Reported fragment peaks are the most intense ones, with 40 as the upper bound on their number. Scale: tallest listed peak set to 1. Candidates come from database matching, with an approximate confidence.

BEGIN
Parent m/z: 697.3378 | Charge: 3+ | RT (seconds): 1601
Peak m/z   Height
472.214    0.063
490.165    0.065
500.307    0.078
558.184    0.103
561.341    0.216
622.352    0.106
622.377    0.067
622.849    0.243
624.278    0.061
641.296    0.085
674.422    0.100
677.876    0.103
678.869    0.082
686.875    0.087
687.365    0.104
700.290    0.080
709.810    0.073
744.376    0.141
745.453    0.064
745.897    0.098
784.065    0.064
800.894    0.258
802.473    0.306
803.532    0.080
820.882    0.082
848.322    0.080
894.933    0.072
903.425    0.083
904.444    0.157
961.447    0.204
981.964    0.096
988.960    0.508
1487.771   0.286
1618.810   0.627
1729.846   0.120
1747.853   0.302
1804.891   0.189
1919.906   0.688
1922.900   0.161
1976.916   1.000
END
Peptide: LGDGEMDEPESKGAITIATR, 99%
Elemental formula: C86H144N24O34S
Theoretical neutral mass: 2088.9997 Da
Bond coverage: 12 of 19
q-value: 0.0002
Species: Escherichia coli
Precursor neutral mass: 2088.992 Da
Peptide ends: one end was not made by the enzyme
Order not fixed by the main ion series: P9-K12, T16-R20
Fragment ions:
- y19, 1976.916
- y18, 1919.906
- y15, 1618.810
- y19++, 988.960
- y8, 802.473
- y16, 1747.853
- y14, 1487.771
- y15-H2O++, 800.894
- y5, 561.341
- y17, 1804.891
- y14++, 744.376
- y16-H2O, 1729.846
- y12++, 622.352
- y13-H2O++, 677.876
- y6, 674.422
- y13++, 686.875
- b14-NH3++, 700.290
- y10-H2O++, 500.307
- y7, 745.453

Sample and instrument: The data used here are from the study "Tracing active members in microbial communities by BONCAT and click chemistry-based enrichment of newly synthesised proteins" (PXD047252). Species in the dataset: Saccharomyces cerevisiae and Escherichia coli str. K-12 substr. W3110. Sample conditions: extract: newly synthesised protein eluate (amino acid-blocked streptavidin beads). Digestion enzyme: trypsin. Instrument used: Bruker Daltonics timsTOF series.